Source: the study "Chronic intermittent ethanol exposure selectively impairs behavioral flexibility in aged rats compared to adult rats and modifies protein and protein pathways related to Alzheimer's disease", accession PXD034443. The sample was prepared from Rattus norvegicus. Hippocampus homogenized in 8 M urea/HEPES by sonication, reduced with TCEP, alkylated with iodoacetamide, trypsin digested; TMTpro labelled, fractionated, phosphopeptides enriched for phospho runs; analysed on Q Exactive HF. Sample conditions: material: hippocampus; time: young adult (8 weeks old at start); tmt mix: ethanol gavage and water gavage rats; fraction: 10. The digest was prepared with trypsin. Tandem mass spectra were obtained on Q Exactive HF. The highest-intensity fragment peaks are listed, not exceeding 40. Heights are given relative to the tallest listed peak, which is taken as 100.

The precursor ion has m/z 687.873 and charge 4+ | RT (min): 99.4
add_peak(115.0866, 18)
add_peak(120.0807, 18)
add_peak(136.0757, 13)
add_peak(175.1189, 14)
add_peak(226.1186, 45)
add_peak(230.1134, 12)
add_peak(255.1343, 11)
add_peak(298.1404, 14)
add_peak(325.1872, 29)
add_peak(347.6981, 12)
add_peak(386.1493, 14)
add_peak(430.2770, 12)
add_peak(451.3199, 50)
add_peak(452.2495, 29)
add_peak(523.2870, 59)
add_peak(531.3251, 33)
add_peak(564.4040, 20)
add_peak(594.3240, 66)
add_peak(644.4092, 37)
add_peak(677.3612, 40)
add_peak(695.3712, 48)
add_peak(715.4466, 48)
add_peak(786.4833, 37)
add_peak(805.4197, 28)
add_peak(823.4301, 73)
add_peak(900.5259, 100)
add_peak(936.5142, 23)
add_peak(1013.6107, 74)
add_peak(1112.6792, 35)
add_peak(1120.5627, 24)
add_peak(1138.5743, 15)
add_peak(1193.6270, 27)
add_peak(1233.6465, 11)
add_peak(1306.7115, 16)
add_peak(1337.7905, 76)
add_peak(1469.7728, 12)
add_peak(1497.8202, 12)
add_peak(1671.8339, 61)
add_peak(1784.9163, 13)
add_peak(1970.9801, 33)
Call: (+304.21)-M(+15.99)AATQIDSLC(+57.02)PQVINAALTLAAR, 99%
Calculated monoisotopic mass: 2747.4635 Da
Bond coverage: 18 of 22
Protein's organism: Rattus norvegicus
Annotation:
add_peak(115.0866, 18) <unknown>
add_peak(120.0807, 18) <unknown>
add_peak(136.0757, 13) <unknown>
add_peak(175.1189, 14) <y1>
add_peak(226.1186, 45) <internal PQ>
add_peak(230.1134, 12) <internal TQ>
add_peak(255.1343, 11) <unknown>
add_peak(298.1404, 14) <unknown>
add_peak(325.1872, 29) <internal PQV>
add_peak(347.6981, 12) <unknown>
add_peak(386.1493, 14) <internal C(+57.02)PQ>
add_peak(430.2770, 12) <y4>
add_peak(451.3199, 50) <unknown>
add_peak(452.2495, 29) <b1>
add_peak(523.2870, 59) <b2>
add_peak(531.3251, 33) <y5>
add_peak(564.4040, 20) <unknown>
add_peak(594.3240, 66) <b3>
add_peak(644.4092, 37) <y6>
add_peak(677.3612, 40) <b4-H2O>
add_peak(695.3712, 48) <b4>
add_peak(715.4466, 48) <y7>
add_peak(786.4833, 37) <y8>
add_peak(805.4197, 28) <b5-H2O>
add_peak(823.4301, 73) <b5>
add_peak(900.5259, 100) <y9>
add_peak(936.5142, 23) <b6>
add_peak(1013.6107, 74) <y10>
add_peak(1112.6792, 35) <y11>
add_peak(1120.5627, 24) <b8-H2O>
add_peak(1138.5743, 15) <b8>
add_peak(1193.6270, 27) <unknown>
add_peak(1233.6465, 11) <b9-H2O>
add_peak(1306.7115, 16) <unknown>
add_peak(1337.7905, 76) <y13>
add_peak(1469.7728, 12) <unknown>
add_peak(1497.8202, 12) <y14>
add_peak(1671.8339, 61) <unknown>
add_peak(1784.9163, 13) <unknown>
add_peak(1970.9801, 33) <unknown>